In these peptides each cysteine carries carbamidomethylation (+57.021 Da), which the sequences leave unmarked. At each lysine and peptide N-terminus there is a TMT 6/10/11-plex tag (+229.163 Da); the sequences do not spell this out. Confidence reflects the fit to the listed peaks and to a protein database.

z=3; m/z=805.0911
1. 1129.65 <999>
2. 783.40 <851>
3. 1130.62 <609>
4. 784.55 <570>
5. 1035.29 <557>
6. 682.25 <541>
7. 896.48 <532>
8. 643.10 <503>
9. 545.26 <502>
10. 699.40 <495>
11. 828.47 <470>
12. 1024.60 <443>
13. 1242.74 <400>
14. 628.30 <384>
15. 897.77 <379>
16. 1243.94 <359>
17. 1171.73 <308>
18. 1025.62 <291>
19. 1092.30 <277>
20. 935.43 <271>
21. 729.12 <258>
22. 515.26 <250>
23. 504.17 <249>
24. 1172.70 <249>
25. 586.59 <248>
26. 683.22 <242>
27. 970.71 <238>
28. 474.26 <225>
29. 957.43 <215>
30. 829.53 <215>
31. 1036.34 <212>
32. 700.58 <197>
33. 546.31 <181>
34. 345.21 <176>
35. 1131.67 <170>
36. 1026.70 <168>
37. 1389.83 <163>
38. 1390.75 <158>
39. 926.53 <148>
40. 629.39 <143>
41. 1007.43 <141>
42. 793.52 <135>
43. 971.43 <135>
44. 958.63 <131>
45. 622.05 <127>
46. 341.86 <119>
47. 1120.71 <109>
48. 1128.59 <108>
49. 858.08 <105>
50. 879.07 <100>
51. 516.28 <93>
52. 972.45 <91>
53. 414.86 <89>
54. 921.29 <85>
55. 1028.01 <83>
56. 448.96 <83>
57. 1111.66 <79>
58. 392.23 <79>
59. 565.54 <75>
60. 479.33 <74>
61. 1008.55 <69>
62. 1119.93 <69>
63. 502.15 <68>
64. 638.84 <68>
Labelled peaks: 341.86 = y_6(2+), 345.21 = y_3, 392.23 = y_7(2+), 448.96 = y_8(2+), 474.26 = y_4, 479.33 = b_7(2+), 515.26 = b_3, 516.28 = b_3+i, 545.26 = y_5, 546.31 = y_5+i, 586.59 = y_10(2+), 622.05 = b_10(2+), 628.30 = b_4, 629.39 = b_4+i, 643.10 = y_11(2+), 682.25 = y_6, 683.22 = y_6+i, 699.40 = b_5, 729.12 = y_13(2+), 783.40 = y_7, 793.52 = y_14(2+), 828.47 = b_6, 829.53 = b_6+i, 858.08 = y_15(2+), 896.48 = y_8, 935.43 = b_15(2+), 957.43 = b_7, 970.71 = b_16(2+), 1024.60 = y_9, 1025.62 = y_9+i, 1028.01 = y_19(2+), 1035.29 = b_17(2+), 1119.93 = b_19(2+), 1129.65 = b_9, 1130.62 = b_9+i, 1171.73 = y_10, 1172.70 = y_10+i, 1242.74 = b_10, 1389.83 = b_11, 1390.75 = b_11+i
Peptide candidates:
- EGVLAEEGDLFQLTHAELGR (99%)
Mods: only the fixed ones | Molecular formula: C103[13C]4H170N27[15N]O35 | Monoisotopic mass: 2412.2488 Da | Error: +1.1 ppm | Residues whose order the peaks leave open: G2-V3, G8-D9, L18-G19

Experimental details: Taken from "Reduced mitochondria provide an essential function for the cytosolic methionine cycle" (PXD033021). This one is from Paratrimastix pyriformis. Conditions of this sample: material: cells; tmt channels: differential centrifugation subcellular fractions (LOPIT). For digestion, trypsin was used. Fragmentation was carried out by CID, with Orbitrap Fusion as the instrument. Fragment m/z values are accurate only to about 0.5.